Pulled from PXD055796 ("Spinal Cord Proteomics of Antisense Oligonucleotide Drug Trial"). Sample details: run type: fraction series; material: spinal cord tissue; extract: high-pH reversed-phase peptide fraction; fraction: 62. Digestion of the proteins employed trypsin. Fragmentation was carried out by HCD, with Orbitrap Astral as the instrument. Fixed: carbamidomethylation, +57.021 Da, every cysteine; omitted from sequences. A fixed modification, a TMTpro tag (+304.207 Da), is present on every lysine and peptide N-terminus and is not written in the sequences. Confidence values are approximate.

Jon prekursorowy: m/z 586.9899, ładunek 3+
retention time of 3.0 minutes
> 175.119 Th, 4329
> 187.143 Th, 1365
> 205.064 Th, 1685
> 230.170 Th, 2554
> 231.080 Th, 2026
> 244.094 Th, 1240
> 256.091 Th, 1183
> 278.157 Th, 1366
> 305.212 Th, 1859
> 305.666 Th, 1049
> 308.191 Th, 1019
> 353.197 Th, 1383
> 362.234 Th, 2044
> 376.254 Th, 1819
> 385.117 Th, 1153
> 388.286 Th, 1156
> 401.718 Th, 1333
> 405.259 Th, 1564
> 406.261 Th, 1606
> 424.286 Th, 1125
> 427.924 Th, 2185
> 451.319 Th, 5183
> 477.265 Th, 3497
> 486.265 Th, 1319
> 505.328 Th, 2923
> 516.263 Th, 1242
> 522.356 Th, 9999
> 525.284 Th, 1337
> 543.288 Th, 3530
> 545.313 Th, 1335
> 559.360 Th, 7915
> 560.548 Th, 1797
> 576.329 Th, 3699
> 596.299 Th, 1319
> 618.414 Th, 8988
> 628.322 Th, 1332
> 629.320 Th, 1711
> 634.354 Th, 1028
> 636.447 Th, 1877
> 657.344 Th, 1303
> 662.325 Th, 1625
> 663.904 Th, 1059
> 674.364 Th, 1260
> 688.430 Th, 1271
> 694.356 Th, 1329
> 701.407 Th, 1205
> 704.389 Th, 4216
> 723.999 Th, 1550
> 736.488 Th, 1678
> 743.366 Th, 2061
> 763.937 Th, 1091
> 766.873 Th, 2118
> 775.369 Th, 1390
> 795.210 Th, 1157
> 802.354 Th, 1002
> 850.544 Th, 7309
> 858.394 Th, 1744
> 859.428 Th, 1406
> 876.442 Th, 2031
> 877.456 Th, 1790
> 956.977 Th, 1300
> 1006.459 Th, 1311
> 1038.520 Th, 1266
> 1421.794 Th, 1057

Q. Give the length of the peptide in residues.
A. Peptide length = 11 residues.

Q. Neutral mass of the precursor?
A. 1757.948 Da, i.e. (m/z − 1.00728) × 3.

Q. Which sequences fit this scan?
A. GDVQDGM(+15.99)TIAK
Conf.: 99%

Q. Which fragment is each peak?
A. y1+ (451.319), y2+ (522.356), y4+ (736.488), b1+ (362.234), b2+ (477.265), b3+ (576.329), b4+ (704.389), b6+ (876.442), y2-NH3+ (505.328), y3-NH3+ (618.414), whole tag (305.212)